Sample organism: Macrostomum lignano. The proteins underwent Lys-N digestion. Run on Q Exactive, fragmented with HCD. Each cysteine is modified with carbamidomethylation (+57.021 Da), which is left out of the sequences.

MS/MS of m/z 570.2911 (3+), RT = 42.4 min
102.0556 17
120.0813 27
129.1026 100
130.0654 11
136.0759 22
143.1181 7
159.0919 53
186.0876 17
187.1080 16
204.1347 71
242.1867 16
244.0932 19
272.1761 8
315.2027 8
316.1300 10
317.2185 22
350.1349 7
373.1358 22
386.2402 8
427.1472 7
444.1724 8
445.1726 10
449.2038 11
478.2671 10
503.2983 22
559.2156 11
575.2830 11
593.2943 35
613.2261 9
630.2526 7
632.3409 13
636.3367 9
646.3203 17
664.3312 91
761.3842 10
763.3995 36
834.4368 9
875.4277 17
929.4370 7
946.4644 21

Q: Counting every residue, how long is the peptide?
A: Number of residues: 15.

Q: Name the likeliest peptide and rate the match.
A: KSVYDAVANEEWLKG
Estimated probability: 0.99
Other contenders: nothing close

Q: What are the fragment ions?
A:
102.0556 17 E immonium
120.0813 27 n/a
129.1026 100 n/a
130.0654 11 n/a
136.0759 22 Y immonium
143.1181 7 n/a
159.0919 53 W immonium
186.0876 17 AN internal
187.1080 16 y2-NH3
204.1347 71 y2
242.1867 16 LK internal
244.0932 19 NE internal
272.1761 8 n/a
315.2027 8 b3
316.1300 10 EW internal
317.2185 22 y3
350.1349 7 YDA internal
373.1358 22 NEE internal
386.2402 8 n/a
427.1472 7 n/a
444.1724 8 ANEE internal
445.1726 10 EEW internal
449.2038 11 VYDA internal
478.2671 10 b4
503.2983 22 y4
559.2156 11 NEEW internal
575.2830 11 b5-H2O
593.2943 35 b5
613.2261 9 n/a
630.2526 7 n/a
632.3409 13 y5
636.3367 9 a6
646.3203 17 b6-H2O
664.3312 91 b6
761.3842 10 y6
763.3995 36 b7
834.4368 9 b8
875.4277 17 y7
929.4370 7 y8-NH3
946.4644 21 y8

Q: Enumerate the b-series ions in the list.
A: b3, b4, b5, b6, b7 and b8.

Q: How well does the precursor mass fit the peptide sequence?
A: Calculated m/z 570.2895 implies an error of +2.7 ppm.

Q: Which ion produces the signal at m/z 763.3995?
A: That's b7 at m/z 763.3995, in other words the first 7 residues (KSVYDAV), charge 1+.